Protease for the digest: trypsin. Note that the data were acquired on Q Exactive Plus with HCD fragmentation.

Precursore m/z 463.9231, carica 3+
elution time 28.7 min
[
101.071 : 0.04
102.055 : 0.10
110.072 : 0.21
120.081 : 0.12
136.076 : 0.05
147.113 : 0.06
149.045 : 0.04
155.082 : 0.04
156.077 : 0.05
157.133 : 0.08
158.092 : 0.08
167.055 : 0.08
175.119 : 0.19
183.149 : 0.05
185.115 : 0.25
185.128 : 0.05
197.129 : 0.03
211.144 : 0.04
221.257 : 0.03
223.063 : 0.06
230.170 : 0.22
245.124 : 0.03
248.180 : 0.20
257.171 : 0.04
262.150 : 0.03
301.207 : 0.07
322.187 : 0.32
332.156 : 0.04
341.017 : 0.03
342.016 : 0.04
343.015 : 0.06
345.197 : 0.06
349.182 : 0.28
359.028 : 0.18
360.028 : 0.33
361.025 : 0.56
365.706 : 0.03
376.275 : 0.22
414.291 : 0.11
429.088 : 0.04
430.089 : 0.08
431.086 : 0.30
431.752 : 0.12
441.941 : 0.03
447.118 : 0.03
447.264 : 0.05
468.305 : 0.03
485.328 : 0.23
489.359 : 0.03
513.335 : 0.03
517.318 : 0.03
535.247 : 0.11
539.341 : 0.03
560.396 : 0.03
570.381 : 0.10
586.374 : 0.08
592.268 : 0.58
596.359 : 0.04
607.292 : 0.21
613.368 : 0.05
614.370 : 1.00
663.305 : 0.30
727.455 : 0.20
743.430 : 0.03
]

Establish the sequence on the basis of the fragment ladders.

Precursor record: m/z 463.9231 | charge 3+ | neutral mass 1388.747 Da.

y ions: C-terminus first, starting mass water plus a proton (19.018):
y1 175.119: +156.101 = R
y2 262.150: +87.031 = S
y3 349.182: +87.032 = S
y 535.247: +186.065 = a gap that fits W, or A + D, or E + G (order open)
y 592.268: +57.021 = G
y 663.305: +71.037 = A
Remainder from the last y ion to MH+: 726.45 = an open gap

The b ions, taken from the N-terminus, build up from a proton (1.007):
b1 301.207: +300.200 = A with the terminal +229.16
b2 414.291: +113.084 = L/I
b3 485.328: +71.037 = A
b4 614.370: +129.042 = E
b5 727.455: +113.085 = L/I

These singly charged ions give only part of the sequence: (+229.16)-ALAELAG[186.065 Da]SSR. I and L are not distinguished.

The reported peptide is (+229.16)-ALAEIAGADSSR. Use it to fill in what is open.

186.065 = AD (calculated 186.064)
Whole peptide: calculated 1388.746 Da, measured 1388.747.

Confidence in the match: very strong
Annotated peaks:
175.119  y1
262.150  y2
349.182  y3
535.247  y5
592.268  y6
663.305  y7
332.156  y7^2
301.207  b1
414.291  b2
485.328  b3
614.370  b4
727.455  b5
158.092  y1-17
245.124  y2-17
596.359  b4-18
586.374  a4
102.055  imm. E
230.170  intact tag